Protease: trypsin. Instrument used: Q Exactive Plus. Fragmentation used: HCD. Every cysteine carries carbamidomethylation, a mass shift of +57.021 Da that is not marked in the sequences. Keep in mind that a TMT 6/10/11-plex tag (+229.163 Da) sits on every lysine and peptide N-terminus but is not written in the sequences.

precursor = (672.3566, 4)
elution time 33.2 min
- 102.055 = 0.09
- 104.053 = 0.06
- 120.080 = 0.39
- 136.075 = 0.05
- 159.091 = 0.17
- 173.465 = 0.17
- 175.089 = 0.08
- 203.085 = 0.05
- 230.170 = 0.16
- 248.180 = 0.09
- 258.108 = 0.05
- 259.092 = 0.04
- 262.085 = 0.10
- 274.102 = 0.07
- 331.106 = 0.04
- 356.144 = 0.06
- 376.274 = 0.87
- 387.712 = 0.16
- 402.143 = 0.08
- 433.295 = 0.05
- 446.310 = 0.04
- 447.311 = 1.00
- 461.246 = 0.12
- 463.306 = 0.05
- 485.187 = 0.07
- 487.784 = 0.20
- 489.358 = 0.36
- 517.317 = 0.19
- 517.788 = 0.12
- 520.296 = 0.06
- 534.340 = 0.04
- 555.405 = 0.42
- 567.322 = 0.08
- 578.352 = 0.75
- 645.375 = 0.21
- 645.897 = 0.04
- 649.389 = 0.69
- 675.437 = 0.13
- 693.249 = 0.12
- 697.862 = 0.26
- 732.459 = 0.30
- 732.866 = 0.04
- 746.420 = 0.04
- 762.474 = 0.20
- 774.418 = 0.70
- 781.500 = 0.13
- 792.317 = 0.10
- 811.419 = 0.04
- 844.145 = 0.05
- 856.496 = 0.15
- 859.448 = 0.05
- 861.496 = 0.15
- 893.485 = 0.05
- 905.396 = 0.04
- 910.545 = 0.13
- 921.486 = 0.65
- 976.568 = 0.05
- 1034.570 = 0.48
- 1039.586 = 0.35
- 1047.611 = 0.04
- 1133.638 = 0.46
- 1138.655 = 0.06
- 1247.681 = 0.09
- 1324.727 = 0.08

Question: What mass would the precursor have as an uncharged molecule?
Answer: The m/z less the proton mass (1.00728), all multiplied by 4, is 2685.397 Da.

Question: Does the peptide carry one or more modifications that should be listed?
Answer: Yes, the following: oxidation on M10.

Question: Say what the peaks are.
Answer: 376.274 [y1] | 447.311 [y2] | 578.352 [y3] | 649.389 [y4] | 762.474 [y5] | 976.568 [y7] | 1047.611 [y8] | 517.317 [b3] | 645.375 [b4] | 774.418 [b5] | 921.486 [b6] | 1034.570 [b7] | 1133.638 [b8] | 1247.681 [b9] | 746.420 [a5] | 893.485 [a6] | 175.089 [AM-CO internal] | 203.085 [AM internal] | 258.108 [QE internal] | 262.085 [NM[Oxidation] internal] | 274.102 [SAD internal] | 102.055 [immonium E] | 104.053 [immonium M] | 120.080 [immonium F] | 230.170 [whole tag]

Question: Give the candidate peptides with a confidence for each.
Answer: STVQEFLVNM[Oxidation]SASADVLAMAK
Confidence: very strong, 99%

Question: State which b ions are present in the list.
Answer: b3, b4, b5, b6, b7, b8 and b9.